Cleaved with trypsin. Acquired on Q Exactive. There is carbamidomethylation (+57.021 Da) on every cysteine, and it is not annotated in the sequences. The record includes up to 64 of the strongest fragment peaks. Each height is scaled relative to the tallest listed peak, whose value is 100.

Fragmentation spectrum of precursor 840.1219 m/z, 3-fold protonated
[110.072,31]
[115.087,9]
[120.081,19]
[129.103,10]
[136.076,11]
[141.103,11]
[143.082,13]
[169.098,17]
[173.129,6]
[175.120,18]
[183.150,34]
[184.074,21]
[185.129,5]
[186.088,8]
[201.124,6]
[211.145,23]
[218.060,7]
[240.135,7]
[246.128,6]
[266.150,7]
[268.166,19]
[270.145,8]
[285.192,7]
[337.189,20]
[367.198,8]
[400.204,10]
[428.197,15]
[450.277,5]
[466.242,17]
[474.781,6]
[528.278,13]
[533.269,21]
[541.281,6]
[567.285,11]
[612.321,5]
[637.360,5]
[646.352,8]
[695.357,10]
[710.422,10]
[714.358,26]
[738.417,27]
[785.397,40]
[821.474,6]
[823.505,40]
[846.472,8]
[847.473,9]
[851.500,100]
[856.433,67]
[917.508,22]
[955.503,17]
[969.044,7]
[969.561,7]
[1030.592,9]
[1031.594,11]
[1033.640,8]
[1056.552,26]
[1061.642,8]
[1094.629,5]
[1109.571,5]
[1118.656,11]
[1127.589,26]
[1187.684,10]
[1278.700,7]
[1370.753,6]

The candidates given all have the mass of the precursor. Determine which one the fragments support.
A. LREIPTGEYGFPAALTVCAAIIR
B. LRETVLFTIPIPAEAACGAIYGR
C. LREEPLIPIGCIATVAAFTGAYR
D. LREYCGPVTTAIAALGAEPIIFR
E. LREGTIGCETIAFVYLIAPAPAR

Option C. Matching b and y ions: 3 for A, 1 for B, 16 for C, 1 for D and 1 for E.

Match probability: 99%
Peak assignments:
851.500 b7+
856.433 y8+
785.397 y7+
823.505 a7+
183.150 internal PL-CO
738.417 b6+
1127.589 y11+
714.358 y6+
1056.552 y10+
211.145 internal PL
120.081 F immonium
268.166 internal PIG
175.120 y1+
955.503 y9+
466.242 y4+
428.197 internal PIGC
528.278 b4+
143.082 internal AA
567.285 y5+
136.076 Y immonium
1118.656 b10+
710.422 a6+
115.087 internal AA-CO
1061.642 b9+
1033.640 a9+
1278.700 b11+
218.060 internal GC
541.281 internal PIGCI
474.781 b8++
201.124 internal TV
173.129 internal TV-CO
1109.571 y11-H2O+
612.321 y12-NH3++
185.129 internal IA